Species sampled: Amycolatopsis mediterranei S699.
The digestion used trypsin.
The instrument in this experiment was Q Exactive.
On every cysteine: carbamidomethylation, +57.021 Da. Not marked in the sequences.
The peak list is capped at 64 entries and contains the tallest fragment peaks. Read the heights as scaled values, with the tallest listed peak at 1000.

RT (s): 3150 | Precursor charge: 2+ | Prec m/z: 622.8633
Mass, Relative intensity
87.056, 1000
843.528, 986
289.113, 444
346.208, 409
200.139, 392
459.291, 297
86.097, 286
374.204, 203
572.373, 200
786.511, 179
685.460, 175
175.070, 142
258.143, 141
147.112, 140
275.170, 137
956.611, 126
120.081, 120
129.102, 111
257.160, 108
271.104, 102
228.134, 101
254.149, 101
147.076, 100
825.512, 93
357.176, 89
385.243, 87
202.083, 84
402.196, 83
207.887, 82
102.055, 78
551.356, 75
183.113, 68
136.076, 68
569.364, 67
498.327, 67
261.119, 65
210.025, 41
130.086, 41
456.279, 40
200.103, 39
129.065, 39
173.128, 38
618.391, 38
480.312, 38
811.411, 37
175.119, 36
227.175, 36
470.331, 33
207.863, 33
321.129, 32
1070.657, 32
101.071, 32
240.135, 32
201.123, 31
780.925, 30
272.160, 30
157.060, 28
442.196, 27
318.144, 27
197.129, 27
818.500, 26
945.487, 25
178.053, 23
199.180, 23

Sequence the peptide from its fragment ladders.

The precursor has m/z 622.8633 and charge 2+, which gives a neutral mass of 1243.712 Da.

y ladder as read from the C-terminus, with water plus a proton (19.018) as the base:
y1 147.112: +128.094 = K
y2 275.170: +128.058 = Q
y3 346.208: +71.038 = A
y4 459.291: +113.083 = L/I
y5 572.373: +113.082 = L/I
y6 685.460: +113.087 = L/I
y7 786.511: +101.051 = T
y8 843.528: +57.017 = G
y9 956.611: +113.083 = L/I
y10 1070.657: +114.046 = N
Mass difference, last y ion to MH+: 174.06 = a mass that would fit S + S

From a start of one proton (1.007), the b ions read from the N-terminal end:
b2 175.070: +174.063 = a mass that would fit S + S
b3 289.113: +114.043 = N
b4 402.196: +113.083 = L/I

Reading, N- to C-terminus: [174.063]NLGTLLLAQK (unresolved stretches are given as masses). L stands for leucine or isoleucine, which have the same mass.

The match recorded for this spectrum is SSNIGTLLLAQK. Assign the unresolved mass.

174.063 Da is SS, whose residues add up to 174.064.
Peptide mass: 1243.714 Da (calculated).

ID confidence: firm, 99%
Peak annotations: 147.112 = y1 | 275.170 = y2 | 346.208 = y3 | 459.291 = y4 | 572.373 = y5 | 685.460 = y6 | 786.511 = y7 | 843.528 = y8 | 956.611 = y9 | 1070.657 = y10 | 175.070 = b2 | 289.113 = b3 | 402.196 = b4 | 129.102 = y1-H2O | 130.086 = y1-NH3 | 257.160 = y2-H2O | 258.143 = y2-NH3 | 385.243 = y7-NH3++ | 825.512 = y8-H2O | 157.060 = b2-H2O | 271.104 = b3-H2O | 442.196 = b5-NH3 | 147.076 = a2 | 261.119 = a3 | 374.204 = a4 | 199.180 = int LL-CO | 200.103 = int AQ | 200.139 = int NI-CO | 202.083 = int SN | 227.175 = int LL | 228.134 = int NI | 254.149 = int IGT-H2O | 272.160 = int IGT | 86.097 = immonium L/I | 87.056 = immonium N | 101.071 = immonium Q